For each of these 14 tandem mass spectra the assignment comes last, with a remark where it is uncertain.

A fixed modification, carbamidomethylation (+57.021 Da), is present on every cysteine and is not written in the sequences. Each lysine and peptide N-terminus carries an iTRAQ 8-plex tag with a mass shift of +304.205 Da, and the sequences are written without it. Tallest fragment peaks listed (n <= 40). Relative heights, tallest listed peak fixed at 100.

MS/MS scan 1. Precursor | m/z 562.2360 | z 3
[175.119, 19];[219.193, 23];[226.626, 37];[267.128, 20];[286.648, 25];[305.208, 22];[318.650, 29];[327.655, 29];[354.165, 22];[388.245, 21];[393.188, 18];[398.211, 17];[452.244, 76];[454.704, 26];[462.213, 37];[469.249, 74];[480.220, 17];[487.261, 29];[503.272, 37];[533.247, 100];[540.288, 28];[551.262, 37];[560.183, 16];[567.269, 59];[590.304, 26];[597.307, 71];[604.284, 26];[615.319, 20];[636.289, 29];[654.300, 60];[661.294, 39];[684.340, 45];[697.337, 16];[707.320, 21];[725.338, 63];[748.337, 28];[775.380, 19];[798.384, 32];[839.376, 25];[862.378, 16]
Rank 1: M(ox)DSANSGAAS(ph)AM(ox)R (95%); or M(ox)DSANS(ph)GAASAM(ox)R (5%)
Modifications: oxidation on M1, phosphorylation on S10 and oxidation on M12
Observed mass: 1683.686 Da
Assigned peaks (best match): 175.119 -> y1 | 267.128 -> y5-H3PO4^2+ | 305.208 -> whole tag | 393.188 -> y3 | 452.244 -> b1 | 462.213 -> y4-H3PO4 | 503.272 -> b2-CH4SO | 533.247 -> y5-H3PO4 | 560.183 -> y4 | 567.269 -> b2 | 590.304 -> b3-CH4SO | 604.284 -> y6-H3PO4 | 636.289 -> b3-H2O | 654.300 -> b3 | 697.337 -> a4 | 707.320 -> b4-H2O | 725.338 -> b4 | 748.337 -> y8-H3PO4 | 775.380 -> b5-CH4SO | 839.376 -> b5 | 862.378 -> y9-H3PO4

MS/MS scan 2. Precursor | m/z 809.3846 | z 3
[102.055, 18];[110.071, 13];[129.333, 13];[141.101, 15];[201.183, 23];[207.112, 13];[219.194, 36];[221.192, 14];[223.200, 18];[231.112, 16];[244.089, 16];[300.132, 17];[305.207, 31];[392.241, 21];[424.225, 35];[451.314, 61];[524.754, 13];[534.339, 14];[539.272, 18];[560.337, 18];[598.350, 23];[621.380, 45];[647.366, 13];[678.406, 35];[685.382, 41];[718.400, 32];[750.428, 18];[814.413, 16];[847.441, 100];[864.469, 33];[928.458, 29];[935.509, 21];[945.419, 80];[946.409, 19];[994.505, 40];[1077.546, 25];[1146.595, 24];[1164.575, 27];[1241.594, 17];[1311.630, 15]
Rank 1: SVS(ph)SAEFTSFANESM(ox)K (75%); or SVSS(ph)AEFTSFANESM(ox)K (25%)
Observed mass: 2425.132 Da
Assigned peaks (best match): 102.055 -> imm(E) | 244.089 -> internal NE | 305.207 -> whole tag | 392.241 -> b1 | 451.314 -> y1 | 560.337 -> b3-H3PO4 | 598.350 -> y2 | 621.380 -> y3-CH4SO | 647.366 -> b4-H3PO4 | 685.382 -> y3 | 718.400 -> b5-H3PO4 | 750.428 -> y4-CH4SO | 814.413 -> y4 | 847.441 -> b6-H3PO4 | 864.469 -> y5-CH4SO | 928.458 -> y5 | 935.509 -> y6-CH4SO | 945.419 -> b6 | 946.409 -> b6 iso1 | 994.505 -> b7-H3PO4

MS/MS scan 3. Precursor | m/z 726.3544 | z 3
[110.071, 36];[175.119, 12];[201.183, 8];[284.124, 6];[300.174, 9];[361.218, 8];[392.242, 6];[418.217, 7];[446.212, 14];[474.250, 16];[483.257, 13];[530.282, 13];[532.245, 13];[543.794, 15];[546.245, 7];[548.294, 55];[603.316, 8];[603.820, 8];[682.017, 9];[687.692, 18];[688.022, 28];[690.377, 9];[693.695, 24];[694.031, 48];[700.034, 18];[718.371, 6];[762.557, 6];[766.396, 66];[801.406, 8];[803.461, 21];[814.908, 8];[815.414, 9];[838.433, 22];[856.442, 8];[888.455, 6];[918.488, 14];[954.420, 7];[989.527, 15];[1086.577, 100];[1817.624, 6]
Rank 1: SSS(ph)PPNHPADLSLESVR (85%); or SS(ph)SPPNHPADLSLESVR (15%)
Modifications: phosphorylation on S3
Observed mass: 2176.041 Da
Assigned peaks (best match): 110.071 -> imm(H) | 175.119 -> y1 | 284.124 -> internal PAD | 361.218 -> y3 | 392.242 -> b1 | 446.212 -> internal PPNH | 543.794 -> y10^2+ | 546.245 -> b7^2+ | 548.294 -> b3-H3PO4 | 603.316 -> y11-H2O^2+ | 603.820 -> y11-H2O^2+ iso1 | 690.377 -> y6 | 693.695 -> precursor-H3PO4^3+ | 694.031 -> precursor-H3PO4^3+ iso1 | 766.396 -> y14^2+ | 803.461 -> y7 | 856.442 -> b6-H3PO4 | 918.488 -> y8 | 954.420 -> b6 | 989.527 -> y9 | 1086.577 -> y10

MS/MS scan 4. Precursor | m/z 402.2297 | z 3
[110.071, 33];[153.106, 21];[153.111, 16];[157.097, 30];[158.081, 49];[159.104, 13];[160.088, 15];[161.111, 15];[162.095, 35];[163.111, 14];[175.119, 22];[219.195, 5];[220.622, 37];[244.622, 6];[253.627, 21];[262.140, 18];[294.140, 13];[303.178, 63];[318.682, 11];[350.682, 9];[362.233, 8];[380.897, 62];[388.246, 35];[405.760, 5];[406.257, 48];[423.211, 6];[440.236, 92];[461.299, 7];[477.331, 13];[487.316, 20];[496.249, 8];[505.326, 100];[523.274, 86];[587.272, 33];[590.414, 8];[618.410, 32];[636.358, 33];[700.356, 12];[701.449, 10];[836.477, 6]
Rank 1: TVIM(ox)HGAR (99%)
Modifications: oxidation on M4
Observed mass: 1203.667 Da
Assigned peaks: 110.071 -> imm(H) | 175.119 -> y1 | 220.622 -> y4^2+ | 262.140 -> y5-CH4SO^2+ | 294.140 -> y5^2+ | 303.178 -> y3 | 318.682 -> y6-CH4SO^2+ | 350.682 -> y6^2+ | 380.897 -> precursor-CH4SO^3+ | 406.257 -> b1 | 423.211 -> y4-NH3 | 440.236 -> y4 | 477.331 -> a2 | 487.316 -> b2-H2O | 505.326 -> b2 | 523.274 -> y5-CH4SO | 587.272 -> y5 | 590.414 -> a3 | 618.410 -> b3 | 636.358 -> y6-CH4SO | 700.356 -> y6 | 701.449 -> b4-CH4SO

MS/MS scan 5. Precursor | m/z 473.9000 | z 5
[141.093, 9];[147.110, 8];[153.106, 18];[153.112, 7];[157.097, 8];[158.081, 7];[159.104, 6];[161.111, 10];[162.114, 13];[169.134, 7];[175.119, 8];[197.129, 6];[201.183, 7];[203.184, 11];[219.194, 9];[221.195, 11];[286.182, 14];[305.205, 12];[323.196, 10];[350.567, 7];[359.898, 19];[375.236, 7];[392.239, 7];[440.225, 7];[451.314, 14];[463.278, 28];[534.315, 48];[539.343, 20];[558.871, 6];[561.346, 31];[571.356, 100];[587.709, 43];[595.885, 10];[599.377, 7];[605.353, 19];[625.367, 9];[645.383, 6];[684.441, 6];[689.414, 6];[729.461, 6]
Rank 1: SAAAPKDKIPVLSR (99%)
Modifications: only the fixed ones
Observed mass: 2364.464 Da
Assigned peaks: 169.134 -> internal PV-CO | 175.119 -> y1 | 197.129 -> internal PV | 286.182 -> y5^2+ | 375.236 -> y3 | 392.239 -> b1 | 463.278 -> b2 | 534.315 -> b3 | 558.871 -> y7^2+ | 561.346 -> b8^3+ | 571.356 -> y5 | 587.709 -> y10^3+ | 605.353 -> b4 | 625.367 -> b7^2+ | 645.383 -> internal PKD | 684.441 -> y6

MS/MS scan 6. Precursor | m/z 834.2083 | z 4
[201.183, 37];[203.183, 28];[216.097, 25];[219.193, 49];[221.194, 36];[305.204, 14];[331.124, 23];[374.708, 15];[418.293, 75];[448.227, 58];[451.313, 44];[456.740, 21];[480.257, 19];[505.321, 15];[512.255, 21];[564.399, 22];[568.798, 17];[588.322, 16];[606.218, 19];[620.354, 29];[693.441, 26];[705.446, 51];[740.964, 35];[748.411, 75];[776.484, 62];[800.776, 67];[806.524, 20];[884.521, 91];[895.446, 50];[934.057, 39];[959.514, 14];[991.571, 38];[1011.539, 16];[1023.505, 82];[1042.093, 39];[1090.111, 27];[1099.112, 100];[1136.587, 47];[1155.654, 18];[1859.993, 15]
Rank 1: ISDQM(ox)QINTDVTDAAGNKIEIK with an M+1 precursor (99%)
Modifications: oxidation on M5
Observed mass: 3332.804 Da (M+1 peak)
Assigned peaks: 216.097 -> internal NT | 331.124 -> internal SDQ | 418.293 -> b1 | 451.313 -> y1 | 505.321 -> b2 | 564.399 -> y2 | 620.354 -> b3 | 693.441 -> y3 | 705.446 -> y7^2+ | 740.964 -> y8^2+ | 748.411 -> b4 | 776.484 -> y9^2+ | 806.524 -> y4 | 884.521 -> y11^2+ | 895.446 -> b5 | 934.057 -> y12^2+ | 959.514 -> b6-CH4SO | 991.571 -> y13^2+ | 1023.505 -> b6 | 1042.093 -> y14^2+ | 1090.111 -> y15-H2O^2+ | 1099.112 -> y15^2+ | 1136.587 -> b7 | 1155.654 -> y16^2+

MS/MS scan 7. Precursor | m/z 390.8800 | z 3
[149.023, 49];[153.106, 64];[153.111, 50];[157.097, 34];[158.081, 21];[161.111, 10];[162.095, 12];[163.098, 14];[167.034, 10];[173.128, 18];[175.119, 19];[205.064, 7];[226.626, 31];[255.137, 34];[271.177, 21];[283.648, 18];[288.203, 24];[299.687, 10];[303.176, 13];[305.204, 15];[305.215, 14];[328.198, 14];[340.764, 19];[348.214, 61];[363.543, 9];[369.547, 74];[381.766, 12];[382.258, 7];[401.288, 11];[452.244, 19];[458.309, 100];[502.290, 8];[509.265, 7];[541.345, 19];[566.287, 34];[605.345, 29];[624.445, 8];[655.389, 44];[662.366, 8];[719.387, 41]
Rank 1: M(ox)GGM(ox)GLIR (99%)
Modifications: oxidation on M1 and oxidation on M4
Observed mass: 1169.618 Da
Assigned peaks: 175.119 -> y1 | 271.177 -> y2-NH3 | 288.203 -> y2 | 303.176 -> y5^2+ | 305.215 -> whole tag | 369.547 -> precursor-CH4SO^3+ | 401.288 -> y3 | 452.244 -> b1 | 458.309 -> y4 | 502.290 -> b3-CH4SO | 509.265 -> b2 | 541.345 -> y5-CH4SO | 566.287 -> b3 | 605.345 -> y5 | 655.389 -> y7-CH4SO | 662.366 -> y6 | 719.387 -> y7

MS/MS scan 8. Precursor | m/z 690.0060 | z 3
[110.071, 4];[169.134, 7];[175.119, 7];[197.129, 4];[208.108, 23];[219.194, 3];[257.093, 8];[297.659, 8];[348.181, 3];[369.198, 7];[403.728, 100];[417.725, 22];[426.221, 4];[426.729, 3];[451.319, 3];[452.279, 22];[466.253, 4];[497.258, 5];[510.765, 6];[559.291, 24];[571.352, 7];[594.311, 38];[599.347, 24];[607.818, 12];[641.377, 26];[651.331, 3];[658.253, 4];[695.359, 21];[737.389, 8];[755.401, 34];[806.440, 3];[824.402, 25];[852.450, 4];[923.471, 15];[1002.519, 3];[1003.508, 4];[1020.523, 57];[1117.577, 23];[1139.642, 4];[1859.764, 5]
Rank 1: FFSS(ph)PPPVETPAHNR with an M+1 precursor (55%); or FFS(ph)SPPPVETPAHNR with an M+1 precursor (45%)
Observed mass: 2066.996 Da (M+1 peak)
Assigned peaks (best match): 110.071 -> imm(H) | 169.134 -> internal PV-CO | 175.119 -> y1 | 197.129 -> internal PV | 297.659 -> y5^2+ | 348.181 -> y6^2+ | 426.221 -> y3 | 452.279 -> b1 | 497.258 -> y4 | 510.765 -> y9^2+ | 559.291 -> y10^2+ | 571.352 -> a2 | 594.311 -> y5 | 599.347 -> b2 | 607.818 -> y11^2+ | 695.359 -> y6 | 755.401 -> b4-H3PO4 | 824.402 -> y7 | 852.450 -> b5-H3PO4 | 923.471 -> y8 | 1002.519 -> y9-H2O | 1003.508 -> y9-H2O iso1 | 1020.523 -> y9 | 1117.577 -> y10

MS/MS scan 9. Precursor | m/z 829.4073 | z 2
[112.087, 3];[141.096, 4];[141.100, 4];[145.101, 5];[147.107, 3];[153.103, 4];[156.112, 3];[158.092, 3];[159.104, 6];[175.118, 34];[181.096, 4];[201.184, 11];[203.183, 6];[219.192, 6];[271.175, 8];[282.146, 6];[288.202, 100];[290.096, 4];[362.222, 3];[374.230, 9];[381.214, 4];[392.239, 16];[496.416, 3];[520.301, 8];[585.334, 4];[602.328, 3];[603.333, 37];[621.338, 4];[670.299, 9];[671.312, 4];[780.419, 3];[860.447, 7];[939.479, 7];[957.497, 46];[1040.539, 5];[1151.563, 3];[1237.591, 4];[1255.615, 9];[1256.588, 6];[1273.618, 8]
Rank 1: SQT(ph)PPSVSSDIR (98%)
Modifications: phosphorylation on T3
Observed mass: 1656.800 Da
Assigned peaks: 112.087 -> imm(R-NH3) | 158.092 -> y1-NH3 | 175.118 -> y1 | 271.175 -> y2-NH3 | 282.146 -> internal PPS | 288.202 -> y2 | 290.096 -> internal SSD | 381.214 -> internal PPSV | 392.239 -> b1 | 520.301 -> b2 | 603.333 -> b3-H3PO4 | 780.419 -> precursor-H3PO4^2+ | 860.447 -> y8 | 939.479 -> y9-H2O | 957.497 -> y9 | 1040.539 -> y10-H3PO4

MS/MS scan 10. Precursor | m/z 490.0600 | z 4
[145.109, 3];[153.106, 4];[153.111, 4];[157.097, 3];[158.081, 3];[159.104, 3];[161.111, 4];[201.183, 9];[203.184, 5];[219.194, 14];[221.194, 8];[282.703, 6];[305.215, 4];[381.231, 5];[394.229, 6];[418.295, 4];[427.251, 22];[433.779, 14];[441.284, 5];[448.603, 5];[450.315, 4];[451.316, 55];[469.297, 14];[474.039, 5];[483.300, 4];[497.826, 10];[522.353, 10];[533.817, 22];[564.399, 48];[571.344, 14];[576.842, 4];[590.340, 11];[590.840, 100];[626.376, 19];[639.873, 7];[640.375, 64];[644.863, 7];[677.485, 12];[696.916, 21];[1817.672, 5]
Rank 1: EKAENVLIK with an M+1 precursor (99%)
Modifications: only the fixed ones
Observed mass: 1956.211 Da (M+1 peak)
Assigned peaks: 282.703 -> y2^2+ | 305.215 -> whole tag | 433.779 -> b2^2+ | 451.316 -> y1 | 469.297 -> b3^2+ | 533.817 -> b4^2+ | 564.399 -> y2 | 590.840 -> b5^2+ | 640.375 -> b6^2+ | 677.485 -> y3 | 696.916 -> b7^2+

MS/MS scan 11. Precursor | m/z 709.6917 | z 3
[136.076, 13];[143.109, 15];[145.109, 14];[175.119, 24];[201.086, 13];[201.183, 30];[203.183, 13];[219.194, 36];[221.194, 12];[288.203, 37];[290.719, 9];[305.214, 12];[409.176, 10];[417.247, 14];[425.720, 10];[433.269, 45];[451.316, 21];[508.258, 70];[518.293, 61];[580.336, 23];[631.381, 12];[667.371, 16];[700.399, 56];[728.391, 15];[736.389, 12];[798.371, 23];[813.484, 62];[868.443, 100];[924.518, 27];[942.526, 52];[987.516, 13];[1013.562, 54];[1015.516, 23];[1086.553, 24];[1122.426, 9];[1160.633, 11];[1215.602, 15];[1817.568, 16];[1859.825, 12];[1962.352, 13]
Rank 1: QFSSNFAELS(ph)ITELR with an M+1 precursor (99%)
Modifications: phosphorylation on S10
Observed mass: 2126.053 Da (M+1 peak)
Assigned peaks: 175.119 -> y1 | 201.086 -> internal AE | 288.203 -> y2 | 305.214 -> whole tag | 417.247 -> y3 | 433.269 -> b1 | 518.293 -> y4 | 580.336 -> b2 | 631.381 -> y5 | 667.371 -> b3 | 700.399 -> y6-H3PO4 | 736.389 -> b4-H2O | 798.371 -> y6 | 813.484 -> y7-H3PO4 | 868.443 -> b5 | 942.526 -> y8-H3PO4 | 987.516 -> a6 | 1013.562 -> y9-H3PO4 | 1015.516 -> b6 | 1086.553 -> b7 | 1160.633 -> y10-H3PO4 | 1215.602 -> b8

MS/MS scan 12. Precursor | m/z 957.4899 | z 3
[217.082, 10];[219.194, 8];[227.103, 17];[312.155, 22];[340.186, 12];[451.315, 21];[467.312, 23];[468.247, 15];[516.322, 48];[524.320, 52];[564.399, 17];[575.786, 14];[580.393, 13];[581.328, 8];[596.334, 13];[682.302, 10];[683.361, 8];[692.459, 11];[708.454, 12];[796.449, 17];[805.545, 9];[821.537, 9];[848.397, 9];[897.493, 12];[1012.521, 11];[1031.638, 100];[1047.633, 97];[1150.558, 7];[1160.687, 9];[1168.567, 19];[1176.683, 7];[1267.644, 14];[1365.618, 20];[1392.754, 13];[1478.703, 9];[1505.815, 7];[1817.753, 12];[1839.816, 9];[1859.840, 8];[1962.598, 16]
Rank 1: YQSLTDS(ph)SVLDTEP(ox)ELQIK (65%); or YQSLTDSS(ph)VLDTEP(ox)ELQIK (35%)
Observed mass: 2869.448 Da
Assigned peaks (best match): 217.082 -> internal TD | 451.315 -> y1 | 524.320 -> y6^2+ | 564.399 -> y2 | 596.334 -> b2 | 683.361 -> b3 | 692.459 -> y3 | 796.449 -> b4 | 805.545 -> y4 | 897.493 -> b5 | 1012.521 -> b6 | 1047.633 -> y6 | 1168.567 -> b8-H3PO4 | 1176.683 -> y7 | 1267.644 -> b9-H3PO4 | 1365.618 -> b9 | 1392.754 -> y9 | 1478.703 -> b10 | 1505.815 -> y10

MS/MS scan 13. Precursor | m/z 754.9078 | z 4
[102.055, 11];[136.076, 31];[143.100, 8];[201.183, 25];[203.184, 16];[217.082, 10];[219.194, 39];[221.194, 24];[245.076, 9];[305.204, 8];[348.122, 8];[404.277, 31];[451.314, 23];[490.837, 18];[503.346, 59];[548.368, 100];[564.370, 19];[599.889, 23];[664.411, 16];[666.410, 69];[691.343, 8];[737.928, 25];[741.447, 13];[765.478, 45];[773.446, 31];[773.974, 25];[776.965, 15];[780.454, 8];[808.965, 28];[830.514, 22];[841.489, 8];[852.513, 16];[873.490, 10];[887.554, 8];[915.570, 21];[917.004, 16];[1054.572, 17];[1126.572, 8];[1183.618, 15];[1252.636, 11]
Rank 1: VVYVSSDESEAAM(ox)EAFKPK with an M+1 precursor (99%)
Modifications: oxidation on M13
Observed mass: 3015.602 Da (M+1 peak)
Assigned peaks: 102.055 -> imm(E) | 136.076 -> imm(Y) | 217.082 -> internal ES | 245.076 -> internal DE | 348.122 -> internal AM(ox)E | 404.277 -> b1 | 451.314 -> y1 | 490.837 -> y3^2+ | 503.346 -> b2 | 548.368 -> y2 | 564.370 -> y4^2+ | 599.889 -> y5^2+ | 664.411 -> y6^2+ | 666.410 -> b3 | 737.928 -> y7^2+ | 741.447 -> y8-CH4SO^2+ | 765.478 -> b4 | 773.446 -> y8^2+ | 776.965 -> y9-CH4SO^2+ | 780.454 -> internal EAFK | 808.965 -> y9^2+ | 841.489 -> y10-CH4SO^2+ | 852.513 -> b5 | 873.490 -> y10^2+ | 917.004 -> y11^2+ | 1054.572 -> b7 | 1183.618 -> b8 | 1252.636 -> b9-H2O

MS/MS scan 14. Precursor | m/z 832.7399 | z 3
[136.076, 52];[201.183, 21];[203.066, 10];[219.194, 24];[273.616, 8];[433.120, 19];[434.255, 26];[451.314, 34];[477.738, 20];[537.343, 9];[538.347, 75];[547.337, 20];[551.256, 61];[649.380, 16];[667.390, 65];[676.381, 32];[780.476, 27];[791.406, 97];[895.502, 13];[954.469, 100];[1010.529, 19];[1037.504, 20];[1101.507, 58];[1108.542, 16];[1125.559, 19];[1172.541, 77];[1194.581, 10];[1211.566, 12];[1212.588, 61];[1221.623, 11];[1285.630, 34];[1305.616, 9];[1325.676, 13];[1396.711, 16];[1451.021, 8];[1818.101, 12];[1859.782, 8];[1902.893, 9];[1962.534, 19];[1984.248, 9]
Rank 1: QIEDYM(ox)ALSDDDLESK (99%)
Modifications: oxidation on M6
Observed mass: 2495.198 Da
Assigned peaks: 136.076 -> imm(Y) | 433.120 -> internal SDDD | 451.314 -> y1 | 538.347 -> y2 | 649.380 -> y3-H2O | 667.390 -> y3 | 780.476 -> y4 | 895.502 -> y5 | 1010.529 -> y6 | 1108.542 -> y7-NH3 | 1125.559 -> y7 | 1194.581 -> y8-H2O | 1212.588 -> y8 | 1325.676 -> y9 | 1396.711 -> y10

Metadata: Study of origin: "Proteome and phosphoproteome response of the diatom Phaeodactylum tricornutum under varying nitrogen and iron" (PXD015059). Sample origin: Phaeodactylum tricornutum. MS used: LTQ Orbitrap Velos.